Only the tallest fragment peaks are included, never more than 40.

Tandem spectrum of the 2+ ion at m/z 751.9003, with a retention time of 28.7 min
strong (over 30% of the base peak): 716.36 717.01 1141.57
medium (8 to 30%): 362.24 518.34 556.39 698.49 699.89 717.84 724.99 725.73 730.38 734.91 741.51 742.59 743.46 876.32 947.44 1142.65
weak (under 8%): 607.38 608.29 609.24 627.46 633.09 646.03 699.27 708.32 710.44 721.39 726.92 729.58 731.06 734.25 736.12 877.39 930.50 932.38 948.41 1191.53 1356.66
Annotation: 362.24 y3; 518.34 y5; 876.32 y8; 947.44 y9; 1191.53 y11; 646.03 y12++; 556.39 b5; 627.46 b6; 1141.57 b11; 1356.66 b13; 730.38 y7-NH3; 930.50 y9-NH3; 877.39 y8 isotope; 948.41 y9 isotope; 1142.65 b11 isotope
Potential peptides:
1) VLVMLAENDGVSQK, secure, 99%
PTMs: none | Monoisotopic mass: 1501.7810 Da | Precursor mass error: +3.3 ppm | Intensity explained: 33% | Measured neutral mass: 1501.786 Da

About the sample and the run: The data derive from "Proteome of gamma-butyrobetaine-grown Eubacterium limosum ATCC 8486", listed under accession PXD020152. Origin (species): Eubacterium limosum. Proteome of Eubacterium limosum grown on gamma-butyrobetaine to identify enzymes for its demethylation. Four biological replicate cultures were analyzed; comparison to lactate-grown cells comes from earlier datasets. The sample: strain: ATCC 8486; genome: CP019962.1; material: cells; treatment: gamma-butyrobetaine as growth substrate; dose: 50 mM; medium: defined anaerobic low salt medium. The digesting enzyme was trypsin. The instrument was Orbitrap Fusion. The fragment scans are low resolution (about ±0.5 m/z).